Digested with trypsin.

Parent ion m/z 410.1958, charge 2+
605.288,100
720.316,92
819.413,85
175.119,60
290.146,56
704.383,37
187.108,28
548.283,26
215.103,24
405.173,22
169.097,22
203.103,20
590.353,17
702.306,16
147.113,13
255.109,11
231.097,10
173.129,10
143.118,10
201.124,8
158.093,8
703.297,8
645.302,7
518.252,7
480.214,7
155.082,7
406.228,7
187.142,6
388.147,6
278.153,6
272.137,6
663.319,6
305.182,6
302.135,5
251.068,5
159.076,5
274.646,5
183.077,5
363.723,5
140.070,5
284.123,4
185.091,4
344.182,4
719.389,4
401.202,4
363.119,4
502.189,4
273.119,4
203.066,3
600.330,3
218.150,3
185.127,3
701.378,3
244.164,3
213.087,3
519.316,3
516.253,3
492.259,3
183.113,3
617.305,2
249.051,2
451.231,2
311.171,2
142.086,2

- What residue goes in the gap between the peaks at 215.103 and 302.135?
  Gap of 87.032 observed, consistent with residue mass 87.032 for serine (S).

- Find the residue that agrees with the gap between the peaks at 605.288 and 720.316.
  Gap 115.028: aspartate (D), residue mass 115.027.

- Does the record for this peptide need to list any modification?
  None to report.

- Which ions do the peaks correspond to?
  - 175.119: y1 +R
- 290.146: y2 +D
- 405.173: y3 +D
- 518.252: y4 +I
- 605.288: y5 +S
- 720.316: y6 +D
- 215.103: b2 +VD
- 302.135: b3 +S
- 158.093: y1-NH3
- 272.137: y2-H2O
- 273.119: y2-NH3
- 388.147: y3-NH3
- 702.306: y6-H2O
- 284.123: b3-H2O
- 187.108: a2
- 173.129: SI-CO internal
- 183.113: SI-H2O internal
- 201.124: SI internal
- 203.066: DS internal

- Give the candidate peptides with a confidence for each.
  VDSIDDR
Assignment confidence: 0.99
Another precursor seems to contribute: TEALTSAK (2+), giving y1 147.113, y2 218.150, b2 231.097, y3 305.182, y4 406.228, y5 519.316, y6 590.353, y7 719.389